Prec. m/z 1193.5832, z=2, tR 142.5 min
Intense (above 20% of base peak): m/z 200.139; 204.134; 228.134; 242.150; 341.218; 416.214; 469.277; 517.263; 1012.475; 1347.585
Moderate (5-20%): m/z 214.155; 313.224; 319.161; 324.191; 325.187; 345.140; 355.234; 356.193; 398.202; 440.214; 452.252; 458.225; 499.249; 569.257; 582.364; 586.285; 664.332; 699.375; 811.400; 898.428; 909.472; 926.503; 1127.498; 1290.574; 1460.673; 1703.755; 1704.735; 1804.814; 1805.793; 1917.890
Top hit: NLIQITNELGYDGGSFFTPDGK
Estimated confidence: 0.99
Molecular formula: C107H160N26O36 | Monoisotopic mass: 2385.1489 Da | Share of listed intensity explained: 92% | Backbone bonds with an ion: 17 of 21 | Protein: Protein TolB (tag-10, G5EG67) | Position in protein: 251-272 | Organism: Caenorhabditis elegans | Observed mass: 2385.152 Da | Order taken from the database: N1-L2, N7-E8, G21-K22
Matched peaks: y4+ 416.214; b2+ 228.134; b3+ 341.218; a2+ 200.139; y5+ 517.263; y2+ 204.134; y13+ 1347.585; internal-IQ 242.150; b4+ 469.277; y10+ 1012.475; y4-H2O+ 398.202; y17+ 1804.814; y6+ 664.332; y11+ 1127.498; y14+ 1460.673; y3+ 319.161; y7+ 811.400; b5+ 582.364; internal-LIQ 355.234; y12+ 1290.574; a3+ 313.224; internal-IQ-CO 214.155; y16+ 1703.755; y5-H2O+ 499.249; y8+ 898.428; b8+ 926.503; y18+ 1917.890; b8-NH3+ 909.472; internal-TNE 345.140; internal-ITNE 458.225; b4-NH3+ 452.252; b3-NH3+ 324.191

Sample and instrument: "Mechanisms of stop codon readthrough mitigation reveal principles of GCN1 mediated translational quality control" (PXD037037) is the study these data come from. The study's record names Caenorhabditis elegans and Homo sapiens. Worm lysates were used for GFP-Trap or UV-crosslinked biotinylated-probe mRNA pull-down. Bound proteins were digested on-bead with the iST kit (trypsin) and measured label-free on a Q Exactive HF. The protein sample was treated with trypsin for digestion. For these measurements the instrument was Q Exactive HF and fragmentation was done by HCD.